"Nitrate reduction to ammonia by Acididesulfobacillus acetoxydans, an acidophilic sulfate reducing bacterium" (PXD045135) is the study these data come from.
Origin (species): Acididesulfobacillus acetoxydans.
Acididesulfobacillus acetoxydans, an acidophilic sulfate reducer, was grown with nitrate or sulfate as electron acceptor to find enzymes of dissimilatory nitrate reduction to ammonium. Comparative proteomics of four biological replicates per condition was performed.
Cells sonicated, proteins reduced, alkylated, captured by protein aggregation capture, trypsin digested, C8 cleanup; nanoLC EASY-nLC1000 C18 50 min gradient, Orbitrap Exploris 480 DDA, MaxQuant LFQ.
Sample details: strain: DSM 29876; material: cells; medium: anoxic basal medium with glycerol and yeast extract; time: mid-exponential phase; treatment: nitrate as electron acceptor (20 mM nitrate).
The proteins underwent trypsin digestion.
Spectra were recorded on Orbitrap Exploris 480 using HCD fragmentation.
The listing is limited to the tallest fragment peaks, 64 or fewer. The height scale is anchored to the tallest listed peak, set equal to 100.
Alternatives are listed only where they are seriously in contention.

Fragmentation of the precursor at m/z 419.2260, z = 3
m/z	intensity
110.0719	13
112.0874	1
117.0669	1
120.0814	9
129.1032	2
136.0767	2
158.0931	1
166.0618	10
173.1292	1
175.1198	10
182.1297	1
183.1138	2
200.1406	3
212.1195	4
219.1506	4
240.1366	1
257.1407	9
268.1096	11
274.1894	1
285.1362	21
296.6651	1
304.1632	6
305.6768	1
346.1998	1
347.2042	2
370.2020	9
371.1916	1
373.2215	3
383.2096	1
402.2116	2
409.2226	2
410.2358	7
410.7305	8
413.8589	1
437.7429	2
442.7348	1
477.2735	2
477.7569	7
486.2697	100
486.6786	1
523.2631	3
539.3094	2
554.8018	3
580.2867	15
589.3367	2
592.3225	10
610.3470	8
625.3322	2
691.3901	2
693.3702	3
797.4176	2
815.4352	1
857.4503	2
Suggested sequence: FHPERLEATR
ID confidence: near certain
Modified residues: none; Monoisotopic mass: 1254.6469 Da; Mass error: +7.4 ppm; Matched intensity: 61%; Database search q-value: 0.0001; Source protein: Valine--tRNA ligase (valS, A0A8S0XA20); Observed mass: 1254.656 Da; Residues the ladder does not order: L6-E7, A8-T9
Ions assigned: 110.0719 -> Imm-H, 112.0874 -> Imm-R-NH3, 120.0814 -> Imm-F, 158.0931 -> y1-NH3, 175.1198 -> y1, 257.1407 -> a2, 285.1362 -> b2, 347.2042 -> y3, 370.2020 -> y9(3+), 373.2215 -> y6(2+), 437.7429 -> y7(2+), 477.7569 -> y8-NH3(2+), 486.2697 -> y8(2+), 554.8018 -> y9(2+), 589.3367 -> y5, 625.3322 -> int PERLE, 857.4503 -> y7-NH3
Probably co-isolated: GSLGNYAR (2+), giving 409.2226 -> y3, 523.2631 -> y4, 580.2867 -> y5, 693.3702 -> y6